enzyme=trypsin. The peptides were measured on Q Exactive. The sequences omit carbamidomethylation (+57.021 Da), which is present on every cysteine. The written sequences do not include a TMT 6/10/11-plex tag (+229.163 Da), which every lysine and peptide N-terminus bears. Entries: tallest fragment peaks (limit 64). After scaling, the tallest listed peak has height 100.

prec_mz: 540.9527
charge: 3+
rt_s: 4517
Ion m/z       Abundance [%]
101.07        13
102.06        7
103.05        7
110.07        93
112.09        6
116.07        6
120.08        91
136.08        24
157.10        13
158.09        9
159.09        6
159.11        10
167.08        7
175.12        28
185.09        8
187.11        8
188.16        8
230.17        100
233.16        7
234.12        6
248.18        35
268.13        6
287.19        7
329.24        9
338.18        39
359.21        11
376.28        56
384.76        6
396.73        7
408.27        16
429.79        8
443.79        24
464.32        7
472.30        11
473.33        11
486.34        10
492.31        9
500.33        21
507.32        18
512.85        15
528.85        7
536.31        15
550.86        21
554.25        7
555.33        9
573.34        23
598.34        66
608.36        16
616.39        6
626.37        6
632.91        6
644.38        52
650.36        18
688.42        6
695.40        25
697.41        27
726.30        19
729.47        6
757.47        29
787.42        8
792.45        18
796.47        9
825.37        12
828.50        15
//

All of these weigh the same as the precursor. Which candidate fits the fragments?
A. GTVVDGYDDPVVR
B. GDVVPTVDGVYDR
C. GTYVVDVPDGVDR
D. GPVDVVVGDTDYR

Choose D, GPVDVVVGDTDYR. Matched b and y ion counts: 2 for A, 3 for B, 3 for C and 9 for D.

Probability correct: 0.99
Marked peaks: 230.17 (whole tag), 598.34 (b4), 338.18 (y2), 175.12 (y1), 697.41 (b5), 136.08 (imm. Y), 726.30 (y6), 825.37 (y7), 796.47 (b6), 158.09 (y1-NH3), 554.25 (y4), 287.19 (b1), 112.09 (imm. R-NH3)